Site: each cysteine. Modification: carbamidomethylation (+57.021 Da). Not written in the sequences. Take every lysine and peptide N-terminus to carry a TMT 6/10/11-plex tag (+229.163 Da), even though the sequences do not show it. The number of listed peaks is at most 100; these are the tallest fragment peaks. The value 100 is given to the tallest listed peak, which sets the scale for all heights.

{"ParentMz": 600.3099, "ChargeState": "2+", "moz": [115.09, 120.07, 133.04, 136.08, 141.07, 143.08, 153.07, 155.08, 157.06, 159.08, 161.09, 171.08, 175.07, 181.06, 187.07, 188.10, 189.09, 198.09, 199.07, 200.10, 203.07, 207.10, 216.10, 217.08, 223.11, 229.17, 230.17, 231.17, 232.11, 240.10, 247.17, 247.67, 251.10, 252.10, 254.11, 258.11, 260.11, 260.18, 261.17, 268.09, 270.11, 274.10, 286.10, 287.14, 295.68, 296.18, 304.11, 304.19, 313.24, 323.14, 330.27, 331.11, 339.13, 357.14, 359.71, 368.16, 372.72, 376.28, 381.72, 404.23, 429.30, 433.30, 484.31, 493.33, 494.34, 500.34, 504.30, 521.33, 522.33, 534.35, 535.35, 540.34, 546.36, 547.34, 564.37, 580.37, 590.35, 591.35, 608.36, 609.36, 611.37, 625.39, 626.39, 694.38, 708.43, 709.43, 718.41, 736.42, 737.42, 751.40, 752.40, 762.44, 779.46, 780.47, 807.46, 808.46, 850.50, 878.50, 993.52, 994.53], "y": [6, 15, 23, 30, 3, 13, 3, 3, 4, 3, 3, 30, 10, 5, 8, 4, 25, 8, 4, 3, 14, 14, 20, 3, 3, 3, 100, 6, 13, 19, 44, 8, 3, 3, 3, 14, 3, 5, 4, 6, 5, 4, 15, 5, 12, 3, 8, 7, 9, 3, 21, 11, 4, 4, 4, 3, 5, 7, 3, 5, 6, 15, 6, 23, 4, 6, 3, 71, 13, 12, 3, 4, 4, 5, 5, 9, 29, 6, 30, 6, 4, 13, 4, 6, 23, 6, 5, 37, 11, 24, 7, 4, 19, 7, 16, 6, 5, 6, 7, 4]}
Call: SM(+15.99)QSQAFR
Confidence: 90%
Close rivals: none
Mods: oxidation on M2; Molecular formula: C47[13C]4H83N14[15N]O16S; Theoretical neutral mass: 1198.5967 Da; Intensity explained: 27%; Bonds covered: 6 of 7
Labelled peaks: 175.07 -> y1+, 521.33 -> y4+, 608.36 -> y5+, 736.42 -> y6+, 807.46 -> b5+, 878.50 -> b6+, 304.19 -> y2-H2O+, 376.28 -> y3-NH3+, 504.30 -> y4-NH3+, 590.35 -> y5-H2O+, 718.41 -> y6-H2O+, 564.37 -> a3+, 779.46 -> a5+, 120.07 -> immonium F, 522.33 -> y4+ isotope, 609.36 -> y5+ isotope, 737.42 -> y6+ isotope, 808.46 -> b5+ isotope

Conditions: The material is from Mus musculus. Experimental condition: strain: C57BL/6J; material: pancreatic islets. Expect fragment mass errors of up to 0.5 m/z.